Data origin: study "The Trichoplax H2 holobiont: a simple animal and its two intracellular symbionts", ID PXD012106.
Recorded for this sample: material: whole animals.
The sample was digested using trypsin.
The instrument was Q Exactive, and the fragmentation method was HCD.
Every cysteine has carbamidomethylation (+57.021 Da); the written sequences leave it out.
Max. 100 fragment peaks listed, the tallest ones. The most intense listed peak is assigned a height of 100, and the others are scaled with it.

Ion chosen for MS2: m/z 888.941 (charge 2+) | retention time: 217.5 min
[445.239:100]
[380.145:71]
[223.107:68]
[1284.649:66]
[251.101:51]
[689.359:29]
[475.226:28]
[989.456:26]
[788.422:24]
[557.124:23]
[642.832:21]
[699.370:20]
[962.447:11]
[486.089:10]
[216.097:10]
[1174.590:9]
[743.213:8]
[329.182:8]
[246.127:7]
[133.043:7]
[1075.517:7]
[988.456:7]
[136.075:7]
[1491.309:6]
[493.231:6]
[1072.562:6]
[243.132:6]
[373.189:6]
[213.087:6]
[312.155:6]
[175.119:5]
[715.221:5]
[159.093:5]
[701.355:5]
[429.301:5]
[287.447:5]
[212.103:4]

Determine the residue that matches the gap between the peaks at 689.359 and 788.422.
Subtraction gives 99.063, which matches the residue mass of valine (V) (99.068).

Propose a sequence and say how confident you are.
SYELPDGQVVTIGNER
Match probability: 99%
Runners-up: nothing close

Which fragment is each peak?
136.075,immonium Y
175.119,y1
213.087,int(PD)
223.107,a2
243.132,int(EL)
251.101,b2
380.145,b3
475.226,y4
493.231,b4
642.832,y12++
689.359,y6
699.370,y13++
788.422,y7
989.456,b9
1072.562,y10
1284.649,y12